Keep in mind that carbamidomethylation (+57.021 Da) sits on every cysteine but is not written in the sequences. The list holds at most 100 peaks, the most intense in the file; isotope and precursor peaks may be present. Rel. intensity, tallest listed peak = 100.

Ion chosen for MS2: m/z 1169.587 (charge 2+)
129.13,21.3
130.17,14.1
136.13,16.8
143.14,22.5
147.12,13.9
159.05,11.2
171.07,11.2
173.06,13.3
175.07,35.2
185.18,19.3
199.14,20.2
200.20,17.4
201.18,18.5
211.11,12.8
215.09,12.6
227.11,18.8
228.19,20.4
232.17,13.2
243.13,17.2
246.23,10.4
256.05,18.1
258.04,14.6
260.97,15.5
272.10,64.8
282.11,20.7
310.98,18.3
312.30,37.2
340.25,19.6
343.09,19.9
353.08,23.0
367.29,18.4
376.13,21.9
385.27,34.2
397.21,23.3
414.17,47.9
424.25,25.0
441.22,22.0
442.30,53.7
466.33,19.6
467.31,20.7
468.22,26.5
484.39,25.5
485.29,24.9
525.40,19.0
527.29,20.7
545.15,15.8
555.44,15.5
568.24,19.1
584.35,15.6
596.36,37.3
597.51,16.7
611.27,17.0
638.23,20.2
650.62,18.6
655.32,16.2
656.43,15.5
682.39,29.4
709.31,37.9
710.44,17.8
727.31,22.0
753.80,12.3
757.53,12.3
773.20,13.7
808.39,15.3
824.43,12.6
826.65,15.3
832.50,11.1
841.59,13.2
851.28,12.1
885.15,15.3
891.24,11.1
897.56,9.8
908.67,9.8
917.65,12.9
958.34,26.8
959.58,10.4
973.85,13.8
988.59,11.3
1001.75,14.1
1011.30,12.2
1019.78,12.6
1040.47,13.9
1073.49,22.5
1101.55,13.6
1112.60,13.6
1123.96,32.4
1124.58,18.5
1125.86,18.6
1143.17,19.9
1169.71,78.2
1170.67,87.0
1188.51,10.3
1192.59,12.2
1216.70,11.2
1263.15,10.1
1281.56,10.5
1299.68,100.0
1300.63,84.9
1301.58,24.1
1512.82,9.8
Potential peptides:
1. AAELGITAVNVPEDFEGIAEHR: confident
Modified residues: none; Formula: C102H160N28O35; Matched intensity: 38%; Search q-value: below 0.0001; Measured neutral mass: 2337.159 Da; Residues the ladder does not order: T7-A8, N10-V11, P12-E13, F15-E16, G17-A19
Identified fragments: 143.14 is b2; 175.07 is y1; 272.10 is b3; 312.30 is y2; 367.29 is b4-H2O; 385.27 is b4; 414.17 is a5; 424.25 is b5-H2O or y3-NH3; 441.22 is y3; 442.30 is b5; 527.29 is a6; 555.44 is b6; 638.23 is b7-H2O; 650.62 is y11++; 682.39 is y6; 709.31 is b8-H2O; 710.44 is b8-H2O isotope; 727.31 is b8; 808.39 is b9-H2O; 826.65 is b9; 958.34 is y8; 1073.49 is y9; 1281.56 is y11-H2O; 1299.68 is y11; 1300.63 is y11 isotope; 1512.82 is y13

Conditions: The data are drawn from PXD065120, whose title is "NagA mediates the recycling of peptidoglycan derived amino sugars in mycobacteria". Sample origin: Mycolicibacterium smegmatis. Sample details: material: whole cells; medium: Middlebrook 7H9; time: mid-exponential phase (OD600 0.8); genotype: wild type. The digesting enzyme was trypsin. The instrument was Orbitrap Fusion. Fragment masses are of low resolution, good to about 0.5 m/z.